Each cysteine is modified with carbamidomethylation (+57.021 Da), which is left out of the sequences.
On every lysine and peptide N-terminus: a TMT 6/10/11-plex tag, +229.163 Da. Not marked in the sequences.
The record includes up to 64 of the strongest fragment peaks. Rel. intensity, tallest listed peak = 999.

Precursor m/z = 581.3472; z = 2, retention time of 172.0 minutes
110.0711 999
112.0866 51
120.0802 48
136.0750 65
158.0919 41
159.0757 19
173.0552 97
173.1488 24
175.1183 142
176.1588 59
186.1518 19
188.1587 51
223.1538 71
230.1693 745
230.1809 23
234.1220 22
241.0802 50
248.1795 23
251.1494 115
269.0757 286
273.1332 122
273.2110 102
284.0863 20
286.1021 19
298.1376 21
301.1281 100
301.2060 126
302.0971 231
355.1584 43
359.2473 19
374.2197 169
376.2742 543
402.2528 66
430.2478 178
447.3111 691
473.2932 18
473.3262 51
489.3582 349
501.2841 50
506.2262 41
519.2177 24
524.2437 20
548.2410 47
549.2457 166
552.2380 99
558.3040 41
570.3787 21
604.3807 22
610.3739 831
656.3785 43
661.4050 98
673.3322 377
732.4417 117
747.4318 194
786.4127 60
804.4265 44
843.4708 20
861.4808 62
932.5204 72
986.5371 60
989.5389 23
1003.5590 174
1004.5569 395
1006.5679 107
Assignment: AEAGDLK
Estimated probability: 0.99
Competing matches: none found
PTMs: only the fixed ones
Precursor mass error: -0.7 ppm
Matched intensity: 33%
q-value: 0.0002
Organism: Chlamydomonas reinhardtii
Residues whose order the peaks leave open: none
Ion assignments:
110.0711 999 ?
112.0866 51 ?
120.0802 48 ?
136.0750 65 ?
158.0919 41 ?
159.0757 19 ?
173.0552 97 ?
173.1488 24 ?
175.1183 142 ?
176.1588 59 ?
186.1518 19 ?
188.1587 51 ?
223.1538 71 ?
230.1693 745 cleaved tag
230.1809 23 ?
234.1220 22 ?
241.0802 50 ?
248.1795 23 ?
251.1494 115 ?
269.0757 286 ?
273.1332 122 ?
273.2110 102 a1
284.0863 20 ?
286.1021 19 ?
298.1376 21 ?
301.1281 100 ?
301.2060 126 b1
302.0971 231 ?
355.1584 43 ?
359.2473 19 y1-NH3
374.2197 169 ?
376.2742 543 y1
402.2528 66 a2
430.2478 178 b2
447.3111 691 ?
473.2932 18 a3
473.3262 51 ?
489.3582 349 y2
501.2841 50 b3
506.2262 41 ?
519.2177 24 ?
524.2437 20 ?
548.2410 47 ?
549.2457 166 ?
552.2380 99 ?
558.3040 41 b4
570.3787 21 ?
604.3807 22 y3
610.3739 831 ?
656.3785 43 ?
661.4050 98 y4
673.3322 377 b5
732.4417 117 y5
747.4318 194 ?
786.4127 60 b6
804.4265 44 ?
843.4708 20 y6-H2O
861.4808 62 y6
932.5204 72 ?
986.5371 60 ?
989.5389 23 ?
1003.5590 174 ?
1004.5569 395 ?
1006.5679 107 ?

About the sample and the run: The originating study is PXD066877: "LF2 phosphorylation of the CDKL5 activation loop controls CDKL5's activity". Sample from Chlamydomonas reinhardtii. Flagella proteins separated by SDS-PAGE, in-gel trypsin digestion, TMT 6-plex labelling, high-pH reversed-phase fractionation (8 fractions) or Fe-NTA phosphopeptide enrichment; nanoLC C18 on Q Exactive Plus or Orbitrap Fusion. Sample details: method: TMT 6-plex, Q Exactive Plus. The protein sample was treated with trypsin for digestion. Fragmentation type: HCD.